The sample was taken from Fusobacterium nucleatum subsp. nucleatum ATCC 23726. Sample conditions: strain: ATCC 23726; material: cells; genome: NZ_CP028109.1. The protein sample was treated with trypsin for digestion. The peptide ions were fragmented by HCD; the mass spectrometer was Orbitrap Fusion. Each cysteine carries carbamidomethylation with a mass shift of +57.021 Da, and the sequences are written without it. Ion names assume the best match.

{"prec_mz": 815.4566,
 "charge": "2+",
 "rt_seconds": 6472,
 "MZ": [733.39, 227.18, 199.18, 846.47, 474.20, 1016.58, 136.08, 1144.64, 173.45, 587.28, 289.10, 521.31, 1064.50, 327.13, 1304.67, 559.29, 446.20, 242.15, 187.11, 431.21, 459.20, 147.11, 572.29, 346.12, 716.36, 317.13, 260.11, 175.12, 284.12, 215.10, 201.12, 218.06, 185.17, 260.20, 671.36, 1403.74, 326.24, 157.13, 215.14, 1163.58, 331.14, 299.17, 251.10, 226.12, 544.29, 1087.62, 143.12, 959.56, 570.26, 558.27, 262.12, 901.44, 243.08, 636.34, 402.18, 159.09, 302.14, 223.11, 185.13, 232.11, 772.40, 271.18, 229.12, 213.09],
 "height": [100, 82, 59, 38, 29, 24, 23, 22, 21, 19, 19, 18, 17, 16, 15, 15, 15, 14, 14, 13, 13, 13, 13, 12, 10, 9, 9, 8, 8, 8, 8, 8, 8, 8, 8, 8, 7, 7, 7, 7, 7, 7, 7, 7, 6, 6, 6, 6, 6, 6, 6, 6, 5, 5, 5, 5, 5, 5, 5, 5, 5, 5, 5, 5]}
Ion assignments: {"y(1)": 147.11, "a(2)": 199.18, "int(PD)": 213.09, "int(CG)": 218.06, "b(2)": 227.18, "int(VC-28)": 232.11, "int(AGI)": 242.15, "int(VC)": 260.11, "y(2)": 260.20, "int(NF)": 262.12, "int(CGA)": 289.10, "int(GAGI)": 299.17, "int(VCG)": 317.13, "b(3)": 326.24, "int(PDN)": 327.13, "int(CGAG)": 346.12, "int(PDNF)": 474.20, "y(4)": 521.31, "int(PDNFI)": 587.28, "y(5)": 636.34, "b(7)": 671.36, "y(6)-17": 716.36, "y(6)": 733.39, "y(7)": 846.47, "y(8)": 959.56, "y(9)": 1016.58, "y(10)": 1087.62, "y(11)": 1144.64, "y(12)": 1304.67, "y(13)": 1403.74}
Suggested sequence: ILVCGAGILPDNFIK
Confidence in the match: 99%
Formula: C75H124N18O20S; Precursor error: +1.6 ppm; Intensity explained: 66%; Bond coverage: 12 of 14; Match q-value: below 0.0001; Neutral mass: 1628.899 Da